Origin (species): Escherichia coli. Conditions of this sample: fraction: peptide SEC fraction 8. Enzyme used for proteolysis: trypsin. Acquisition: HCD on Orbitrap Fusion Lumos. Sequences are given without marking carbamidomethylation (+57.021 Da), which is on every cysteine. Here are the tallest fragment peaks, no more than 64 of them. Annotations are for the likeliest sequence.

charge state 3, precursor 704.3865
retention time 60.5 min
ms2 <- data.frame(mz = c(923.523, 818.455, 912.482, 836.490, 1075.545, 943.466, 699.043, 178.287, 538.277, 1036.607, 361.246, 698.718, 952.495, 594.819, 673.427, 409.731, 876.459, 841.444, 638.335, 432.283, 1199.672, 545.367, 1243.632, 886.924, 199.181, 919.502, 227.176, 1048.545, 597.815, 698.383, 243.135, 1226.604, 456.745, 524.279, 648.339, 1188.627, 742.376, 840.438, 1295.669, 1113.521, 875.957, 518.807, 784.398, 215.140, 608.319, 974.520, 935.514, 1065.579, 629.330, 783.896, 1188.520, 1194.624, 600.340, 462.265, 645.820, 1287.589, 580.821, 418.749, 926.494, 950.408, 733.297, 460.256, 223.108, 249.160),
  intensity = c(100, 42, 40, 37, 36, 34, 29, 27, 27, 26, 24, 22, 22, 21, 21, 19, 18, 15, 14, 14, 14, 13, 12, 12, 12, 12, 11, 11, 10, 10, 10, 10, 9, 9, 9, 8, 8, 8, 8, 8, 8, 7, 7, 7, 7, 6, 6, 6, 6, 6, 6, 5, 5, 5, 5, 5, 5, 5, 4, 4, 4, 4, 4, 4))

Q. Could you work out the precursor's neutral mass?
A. 2110.138 Da, i.e. (m/z − 1.00728) × 3.

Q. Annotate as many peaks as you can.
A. 215.140 = a_2; 243.135 = b_2; 361.246 = y_3; 418.749 = y_7²⁺; 432.283 = y_4; 456.745 = b_8²⁺; 462.265 = y_8²⁺; 518.807 = y_9²⁺; 538.277 = b_9²⁺; 545.367 = y_5; 594.819 = b_10²⁺; 600.340 = y_10²⁺; 629.330 = b_11-H2O²⁺; 638.335 = b_11²⁺; 673.427 = y_6; 698.383 = precursor-H2O³⁺; 698.718 = precursor-NH3³⁺; 742.376 = b_6; 783.896 = b_13²⁺; 784.398 = b_13²⁺ M+1; 836.490 = y_7; 840.438 = b_14²⁺; 841.444 = b_7; 875.957 = b_15²⁺; 912.482 = b_8; 923.523 = y_8; 1036.607 = y_9; 1075.545 = b_9; 1188.627 = b_10; 1199.672 = y_10

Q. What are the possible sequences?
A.
1) LEQNKEVAYLSYQLATIK	high, 99%